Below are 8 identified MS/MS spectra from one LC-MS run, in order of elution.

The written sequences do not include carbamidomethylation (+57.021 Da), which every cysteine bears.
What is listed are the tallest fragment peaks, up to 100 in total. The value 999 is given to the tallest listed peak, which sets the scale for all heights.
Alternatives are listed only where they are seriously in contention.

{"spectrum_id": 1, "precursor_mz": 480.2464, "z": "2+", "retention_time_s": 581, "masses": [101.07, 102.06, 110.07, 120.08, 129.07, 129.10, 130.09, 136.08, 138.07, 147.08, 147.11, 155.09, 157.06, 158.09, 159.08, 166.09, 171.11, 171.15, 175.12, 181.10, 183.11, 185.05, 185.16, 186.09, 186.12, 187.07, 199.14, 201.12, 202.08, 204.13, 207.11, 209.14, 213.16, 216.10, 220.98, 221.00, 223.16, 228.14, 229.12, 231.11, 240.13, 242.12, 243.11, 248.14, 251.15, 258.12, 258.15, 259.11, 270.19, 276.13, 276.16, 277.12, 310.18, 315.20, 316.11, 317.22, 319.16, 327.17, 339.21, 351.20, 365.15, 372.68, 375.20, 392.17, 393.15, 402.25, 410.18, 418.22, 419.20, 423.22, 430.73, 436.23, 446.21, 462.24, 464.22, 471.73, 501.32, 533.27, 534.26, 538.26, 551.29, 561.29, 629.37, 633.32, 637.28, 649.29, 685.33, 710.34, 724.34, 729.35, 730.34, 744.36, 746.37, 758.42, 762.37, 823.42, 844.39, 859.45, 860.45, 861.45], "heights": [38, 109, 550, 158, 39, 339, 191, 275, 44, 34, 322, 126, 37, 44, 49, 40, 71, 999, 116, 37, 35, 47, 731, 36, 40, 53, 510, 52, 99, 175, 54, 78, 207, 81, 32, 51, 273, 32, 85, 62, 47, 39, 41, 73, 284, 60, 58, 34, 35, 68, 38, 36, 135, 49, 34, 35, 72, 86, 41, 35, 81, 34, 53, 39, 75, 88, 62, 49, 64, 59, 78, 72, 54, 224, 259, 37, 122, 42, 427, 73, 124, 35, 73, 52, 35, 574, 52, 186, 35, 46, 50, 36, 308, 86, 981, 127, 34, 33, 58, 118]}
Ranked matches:
1. SNEQVNLR (90%)
Theoretical neutral mass: 958.4832 Da
Precursor mass error: -5.2 ppm
Bond coverage: 5 of 7
Neutral mass: 958.478 Da
Marked peaks: 501.32 (y4); 175.12 (y1); 102.06 (imm(E)); 202.08 (b2); 402.25 (y3); 758.42 (y6); 629.37 (y5); 185.05 (b2-NH3); 158.09 (y1-NH3); 101.07 (imm(Q)); 471.73 (precursor-NH3++); 270.19 (y2-H2O)
Likely interfering peptide: HLTGEFEK (2+), giving 147.11 (y1); 251.15 (b2); 423.22 (y3); 538.26 (b5); 685.33 (b6); 710.34 (y6); 823.42 (y7)

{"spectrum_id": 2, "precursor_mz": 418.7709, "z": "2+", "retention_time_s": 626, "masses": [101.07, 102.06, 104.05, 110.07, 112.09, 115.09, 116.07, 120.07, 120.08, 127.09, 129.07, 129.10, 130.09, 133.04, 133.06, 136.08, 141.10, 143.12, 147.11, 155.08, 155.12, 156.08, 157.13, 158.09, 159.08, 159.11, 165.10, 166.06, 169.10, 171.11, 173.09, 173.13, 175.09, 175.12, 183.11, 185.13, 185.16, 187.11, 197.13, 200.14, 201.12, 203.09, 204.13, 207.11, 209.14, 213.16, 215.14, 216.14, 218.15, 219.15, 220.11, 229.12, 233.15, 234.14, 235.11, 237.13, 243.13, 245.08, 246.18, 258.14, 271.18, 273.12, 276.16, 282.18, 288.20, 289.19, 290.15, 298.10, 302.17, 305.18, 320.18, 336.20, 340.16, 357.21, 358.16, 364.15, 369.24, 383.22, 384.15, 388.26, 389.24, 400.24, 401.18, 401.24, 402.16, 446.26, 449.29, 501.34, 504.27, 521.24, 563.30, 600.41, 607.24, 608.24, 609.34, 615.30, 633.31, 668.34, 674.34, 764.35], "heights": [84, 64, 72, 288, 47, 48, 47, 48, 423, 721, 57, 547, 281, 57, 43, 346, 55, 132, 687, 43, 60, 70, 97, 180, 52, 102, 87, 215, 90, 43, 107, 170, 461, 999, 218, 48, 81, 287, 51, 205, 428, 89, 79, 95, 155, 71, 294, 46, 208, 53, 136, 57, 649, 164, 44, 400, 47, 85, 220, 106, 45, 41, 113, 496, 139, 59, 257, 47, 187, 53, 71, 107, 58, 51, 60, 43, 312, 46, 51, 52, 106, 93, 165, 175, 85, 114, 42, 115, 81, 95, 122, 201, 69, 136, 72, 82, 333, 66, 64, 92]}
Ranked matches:
1. VHVIVAAK (99%)
Theoretical neutral mass: 835.5280 Da
Precursor mass error: -0.9 ppm
Bond coverage: 7 of 7
Neutral mass: 835.527 Da
Marked peaks: 147.11 (y1); 129.10 (y1-H2O); 201.12 (y2-NH3); 237.13 (b2); 369.24 (y7++); 110.07 (imm(H)); 130.09 (y1-NH3); 218.15 (y2); 200.14 (y2-H2O); 600.41 (y6); 209.14 (a2); 501.34 (y5); 336.20 (b3); 289.19 (y3); 388.26 (y4); 271.18 (y3-H2O); 449.29 (b4)

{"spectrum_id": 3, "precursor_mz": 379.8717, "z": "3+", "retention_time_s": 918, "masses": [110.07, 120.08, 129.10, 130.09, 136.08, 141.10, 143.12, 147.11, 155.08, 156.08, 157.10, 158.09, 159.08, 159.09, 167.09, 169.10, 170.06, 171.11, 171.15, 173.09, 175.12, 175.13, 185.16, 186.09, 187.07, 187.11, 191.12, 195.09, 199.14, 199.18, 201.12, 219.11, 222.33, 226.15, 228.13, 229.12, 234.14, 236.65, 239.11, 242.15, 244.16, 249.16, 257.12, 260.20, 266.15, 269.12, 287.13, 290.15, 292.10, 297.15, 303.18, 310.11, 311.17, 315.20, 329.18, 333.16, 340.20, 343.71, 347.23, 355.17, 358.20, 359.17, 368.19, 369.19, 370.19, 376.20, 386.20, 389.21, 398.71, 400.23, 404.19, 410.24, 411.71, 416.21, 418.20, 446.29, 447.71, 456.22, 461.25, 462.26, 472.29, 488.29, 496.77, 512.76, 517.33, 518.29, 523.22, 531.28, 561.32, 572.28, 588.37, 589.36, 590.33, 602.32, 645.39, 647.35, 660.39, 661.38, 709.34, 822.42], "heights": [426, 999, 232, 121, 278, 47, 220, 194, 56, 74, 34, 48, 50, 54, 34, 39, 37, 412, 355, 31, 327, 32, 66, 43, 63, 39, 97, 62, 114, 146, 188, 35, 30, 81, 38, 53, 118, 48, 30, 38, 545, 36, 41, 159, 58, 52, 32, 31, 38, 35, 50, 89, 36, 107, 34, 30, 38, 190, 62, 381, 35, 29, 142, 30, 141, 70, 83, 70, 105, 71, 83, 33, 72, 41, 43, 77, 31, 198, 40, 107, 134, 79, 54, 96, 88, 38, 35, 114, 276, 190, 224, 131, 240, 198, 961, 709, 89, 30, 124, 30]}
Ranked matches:
1. LLDGHNVVDR (99%)
Theoretical neutral mass: 1136.5938 Da
Precursor mass error: -0.5 ppm
Bond coverage: 9 of 9
Neutral mass: 1136.593 Da
Marked peaks: 110.07 (imm(H)); 175.12 (y1); 602.32 (y5); 456.22 (y8++); 199.18 (a2); 370.19 (y6++); 398.71 (y7++); 512.76 (y9++); 488.29 (y4); 389.21 (y3); 158.09 (y1-NH3); 416.21 (b8-NH3++); 290.15 (y2); 447.71 (y8-NH3++)

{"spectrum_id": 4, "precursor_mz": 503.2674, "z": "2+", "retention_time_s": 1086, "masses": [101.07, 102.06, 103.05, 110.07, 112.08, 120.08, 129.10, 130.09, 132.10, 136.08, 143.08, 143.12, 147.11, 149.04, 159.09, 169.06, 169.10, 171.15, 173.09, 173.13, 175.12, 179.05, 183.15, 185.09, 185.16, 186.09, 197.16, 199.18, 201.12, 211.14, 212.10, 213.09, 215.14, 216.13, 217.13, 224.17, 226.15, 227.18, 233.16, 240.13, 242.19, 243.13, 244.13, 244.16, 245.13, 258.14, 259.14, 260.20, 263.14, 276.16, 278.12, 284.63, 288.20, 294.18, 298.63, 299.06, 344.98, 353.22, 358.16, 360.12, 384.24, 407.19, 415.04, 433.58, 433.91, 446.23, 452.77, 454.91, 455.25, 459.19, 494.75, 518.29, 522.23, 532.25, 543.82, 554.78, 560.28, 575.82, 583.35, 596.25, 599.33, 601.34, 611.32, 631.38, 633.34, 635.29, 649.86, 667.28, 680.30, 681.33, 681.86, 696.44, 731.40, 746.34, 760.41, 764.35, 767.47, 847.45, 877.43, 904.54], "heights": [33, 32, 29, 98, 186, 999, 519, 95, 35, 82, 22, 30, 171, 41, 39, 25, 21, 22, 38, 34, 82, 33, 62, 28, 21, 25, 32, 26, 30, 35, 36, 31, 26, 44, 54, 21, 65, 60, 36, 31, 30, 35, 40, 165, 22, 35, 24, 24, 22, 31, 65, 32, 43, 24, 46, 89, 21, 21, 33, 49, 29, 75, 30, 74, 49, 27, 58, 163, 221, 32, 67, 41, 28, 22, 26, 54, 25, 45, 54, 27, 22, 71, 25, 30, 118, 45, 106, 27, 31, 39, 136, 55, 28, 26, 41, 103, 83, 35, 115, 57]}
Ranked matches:
1. KLELDMEK (90%)
Theoretical neutral mass: 1004.5212 Da
Precursor mass error: -1.0 ppm
Bond coverage: 7 of 7
Neutral mass: 1004.520 Da
Marked peaks: 129.10 (y1-H2O); 147.11 (y1); 877.43 (y7); 764.35 (y6); 130.09 (y1-NH3); 407.19 (y3); 494.75 (precursor-NH3++); 635.29 (y5); 258.14 (y2-H2O); 102.06 (imm(E)); 276.16 (y2); 242.19 (b2); 522.23 (y4); 746.34 (y6-H2O); 599.33 (b5); 224.17 (b2-H2O); 353.22 (b3-H2O)

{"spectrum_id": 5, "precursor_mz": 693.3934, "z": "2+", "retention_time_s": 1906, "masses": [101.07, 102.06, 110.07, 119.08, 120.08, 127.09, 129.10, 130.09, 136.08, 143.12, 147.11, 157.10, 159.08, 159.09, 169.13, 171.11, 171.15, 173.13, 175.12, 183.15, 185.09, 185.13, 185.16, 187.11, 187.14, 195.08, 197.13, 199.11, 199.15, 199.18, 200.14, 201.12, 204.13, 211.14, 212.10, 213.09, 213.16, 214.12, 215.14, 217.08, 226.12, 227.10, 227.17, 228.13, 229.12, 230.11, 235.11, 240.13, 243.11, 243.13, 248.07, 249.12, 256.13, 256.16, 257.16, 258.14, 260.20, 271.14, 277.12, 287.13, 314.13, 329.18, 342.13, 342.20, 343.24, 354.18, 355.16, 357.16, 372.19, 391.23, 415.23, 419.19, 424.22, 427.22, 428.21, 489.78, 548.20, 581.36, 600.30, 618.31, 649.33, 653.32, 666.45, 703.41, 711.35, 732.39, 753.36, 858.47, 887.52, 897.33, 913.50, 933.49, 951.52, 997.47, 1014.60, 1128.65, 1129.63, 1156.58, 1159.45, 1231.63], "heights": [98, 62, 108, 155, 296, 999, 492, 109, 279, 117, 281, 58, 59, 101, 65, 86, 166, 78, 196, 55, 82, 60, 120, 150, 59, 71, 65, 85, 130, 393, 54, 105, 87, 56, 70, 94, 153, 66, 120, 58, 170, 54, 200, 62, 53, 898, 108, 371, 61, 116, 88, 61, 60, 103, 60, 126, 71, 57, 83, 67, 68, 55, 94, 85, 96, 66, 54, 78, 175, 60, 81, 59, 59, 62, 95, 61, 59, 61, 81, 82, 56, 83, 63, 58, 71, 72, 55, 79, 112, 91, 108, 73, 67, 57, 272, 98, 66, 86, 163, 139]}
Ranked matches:
1. EKNPTLVNFPVK (90%)
Theoretical neutral mass: 1384.7715 Da
Precursor mass error: +0.6 ppm
Bond coverage: 5 of 11
Neutral mass: 1384.772 Da
Marked peaks: 129.10 (y1-H2O); 240.13 (b2-H2O); 120.08 (imm(F)); 147.11 (y1); 1014.60 (y9); 372.19 (b3); 258.14 (b2); 130.09 (y1-NH3); 1128.65 (y10); 343.24 (y3); 354.18 (b3-H2O); 102.06 (a1); 703.41 (y6); 355.16 (b3-NH3)

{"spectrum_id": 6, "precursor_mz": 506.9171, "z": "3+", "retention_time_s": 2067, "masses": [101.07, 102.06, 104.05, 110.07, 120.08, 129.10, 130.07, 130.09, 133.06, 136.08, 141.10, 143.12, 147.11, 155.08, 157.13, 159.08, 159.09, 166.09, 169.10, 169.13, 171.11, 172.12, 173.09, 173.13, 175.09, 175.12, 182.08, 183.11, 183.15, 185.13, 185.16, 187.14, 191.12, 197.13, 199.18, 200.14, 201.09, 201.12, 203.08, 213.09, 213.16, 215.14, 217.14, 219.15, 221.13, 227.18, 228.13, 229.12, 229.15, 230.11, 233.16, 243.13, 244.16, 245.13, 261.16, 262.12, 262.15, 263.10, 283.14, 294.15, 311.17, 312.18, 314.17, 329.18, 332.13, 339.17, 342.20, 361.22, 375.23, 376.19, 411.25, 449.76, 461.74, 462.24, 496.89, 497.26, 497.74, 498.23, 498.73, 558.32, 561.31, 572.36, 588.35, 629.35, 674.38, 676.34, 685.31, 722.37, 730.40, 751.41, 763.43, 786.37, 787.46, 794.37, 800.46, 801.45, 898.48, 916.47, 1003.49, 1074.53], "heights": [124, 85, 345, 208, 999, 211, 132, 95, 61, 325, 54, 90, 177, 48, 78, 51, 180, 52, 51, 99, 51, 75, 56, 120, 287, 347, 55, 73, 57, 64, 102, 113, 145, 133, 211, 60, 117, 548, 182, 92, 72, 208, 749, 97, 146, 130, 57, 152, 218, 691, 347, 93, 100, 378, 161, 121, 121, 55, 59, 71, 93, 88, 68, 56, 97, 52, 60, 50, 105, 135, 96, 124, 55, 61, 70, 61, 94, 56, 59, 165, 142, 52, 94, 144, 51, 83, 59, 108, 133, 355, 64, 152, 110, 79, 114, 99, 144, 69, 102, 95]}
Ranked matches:
1. MAEIASDATAFVHR (99%)
Theoretical neutral mass: 1517.7297 Da
Precursor mass error: -0.1 ppm
Bond coverage: 12 of 13
Neutral mass: 1517.729 Da
Marked peaks: 120.08 (imm(F)); 175.12 (y1); 104.05 (imm(M)); 175.09 (a2); 110.07 (imm(H)); 203.08 (b2); 558.32 (y4); 629.35 (y5); 730.40 (y6); 1003.49 (y9); 801.45 (y7); 332.13 (b3); 411.25 (y3); 1074.53 (y10); 312.18 (y2); 102.06 (imm(E)); 916.47 (y8); 314.17 (internal-AEI); 498.23 (b5-H2O)

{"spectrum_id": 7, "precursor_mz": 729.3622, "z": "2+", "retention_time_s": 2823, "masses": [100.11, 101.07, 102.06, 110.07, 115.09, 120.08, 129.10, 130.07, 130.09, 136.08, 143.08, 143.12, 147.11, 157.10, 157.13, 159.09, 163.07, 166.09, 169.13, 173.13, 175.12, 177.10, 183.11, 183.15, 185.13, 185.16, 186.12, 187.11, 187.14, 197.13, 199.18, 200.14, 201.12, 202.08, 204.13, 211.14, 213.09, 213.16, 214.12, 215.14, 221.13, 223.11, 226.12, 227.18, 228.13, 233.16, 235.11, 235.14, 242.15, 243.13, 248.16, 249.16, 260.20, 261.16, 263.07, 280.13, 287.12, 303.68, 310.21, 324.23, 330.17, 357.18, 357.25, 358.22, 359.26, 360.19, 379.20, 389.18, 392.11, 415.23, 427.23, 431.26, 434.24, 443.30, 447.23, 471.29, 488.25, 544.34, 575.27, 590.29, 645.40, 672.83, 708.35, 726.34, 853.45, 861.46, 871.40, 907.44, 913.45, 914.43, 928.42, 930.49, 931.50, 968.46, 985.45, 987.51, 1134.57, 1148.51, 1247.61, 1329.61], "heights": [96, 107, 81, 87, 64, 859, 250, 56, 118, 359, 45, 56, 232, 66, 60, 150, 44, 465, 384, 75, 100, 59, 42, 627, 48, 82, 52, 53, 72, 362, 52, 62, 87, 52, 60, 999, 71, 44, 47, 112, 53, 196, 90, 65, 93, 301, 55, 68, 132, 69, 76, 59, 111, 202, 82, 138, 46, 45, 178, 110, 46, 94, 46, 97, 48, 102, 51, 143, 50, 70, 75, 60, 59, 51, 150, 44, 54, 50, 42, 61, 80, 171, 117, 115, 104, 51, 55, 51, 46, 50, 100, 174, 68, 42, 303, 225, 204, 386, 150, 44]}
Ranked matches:
1. LPVYGGYGGFWGGK (99%)
Theoretical neutral mass: 1456.7139 Da
Precursor mass error: -2.8 ppm
Bond coverage: 10 of 13
Neutral mass: 1456.710 Da
Marked peaks: 211.14 (b2); 120.08 (imm(F)); 183.15 (a2); 1148.51 (y11); 136.08 (imm(Y)); 985.45 (y10); 129.10 (y1-H2O); 147.11 (y1); 261.16 (y3); 310.21 (b3); 447.23 (y4); 159.09 (imm(W)); 130.09 (y1-NH3); 708.35 (y7); 360.19 (internal-PVY); 928.42 (y9); 204.13 (y2); 871.40 (y8); 187.11 (y2-NH3); 186.12 (y2-H2O)

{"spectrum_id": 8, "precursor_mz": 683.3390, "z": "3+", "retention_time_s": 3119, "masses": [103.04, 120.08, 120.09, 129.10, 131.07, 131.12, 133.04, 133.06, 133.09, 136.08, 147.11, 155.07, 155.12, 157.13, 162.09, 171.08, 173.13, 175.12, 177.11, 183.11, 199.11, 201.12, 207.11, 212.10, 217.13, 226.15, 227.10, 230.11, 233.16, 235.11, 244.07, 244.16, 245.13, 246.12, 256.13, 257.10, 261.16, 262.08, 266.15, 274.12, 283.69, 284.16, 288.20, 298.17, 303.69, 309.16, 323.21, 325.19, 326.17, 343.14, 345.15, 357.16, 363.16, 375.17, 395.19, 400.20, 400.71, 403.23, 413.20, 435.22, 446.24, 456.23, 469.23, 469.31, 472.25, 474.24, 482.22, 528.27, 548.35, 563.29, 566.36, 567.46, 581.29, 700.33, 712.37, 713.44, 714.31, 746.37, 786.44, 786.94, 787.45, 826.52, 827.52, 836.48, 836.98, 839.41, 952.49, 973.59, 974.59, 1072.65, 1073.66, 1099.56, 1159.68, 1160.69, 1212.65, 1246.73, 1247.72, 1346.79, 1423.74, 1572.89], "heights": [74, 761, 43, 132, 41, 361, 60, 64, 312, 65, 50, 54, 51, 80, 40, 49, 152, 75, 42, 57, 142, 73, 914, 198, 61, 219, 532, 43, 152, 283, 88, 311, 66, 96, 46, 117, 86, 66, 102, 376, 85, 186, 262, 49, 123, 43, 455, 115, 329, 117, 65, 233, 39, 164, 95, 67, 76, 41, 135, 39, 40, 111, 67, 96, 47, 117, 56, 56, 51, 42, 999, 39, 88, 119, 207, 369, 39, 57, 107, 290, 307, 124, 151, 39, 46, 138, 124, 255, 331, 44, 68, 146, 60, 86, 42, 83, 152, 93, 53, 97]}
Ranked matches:
1. SFADGFPNLFINNAHDIR (99%)
Theoretical neutral mass: 2046.9912 Da
Precursor mass error: +1.9 ppm
Bond coverage: 9 of 17
Protein: Ribose-phosphate pyrophosphokinase 4 (PRS4, Q680A5)
Neutral mass: 2046.995 Da
Marked peaks: 207.11 (a2); 120.08 (imm(F)); 235.11 (b2); 288.20 (y2); 712.37 (y12++); 1099.56 (y9); 839.41 (y7); 952.49 (y8); 325.19 (internal-PNL); 175.12 (y1); 1423.74 (y12); 472.25 (internal-FPNL); 1212.65 (y10); 403.23 (y3)

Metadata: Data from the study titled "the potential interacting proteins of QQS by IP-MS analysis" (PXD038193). The sample derives from Arabidopsis thaliana. Conditions of this sample: material: anthers; time: flower stage 12-15; genotype: QQS overexpression (35S:QQS-Flag); extract: anti-FLAG immunoprecipitation. The proteins were cleaved with trypsin. These are HCD spectra acquired on LTQ.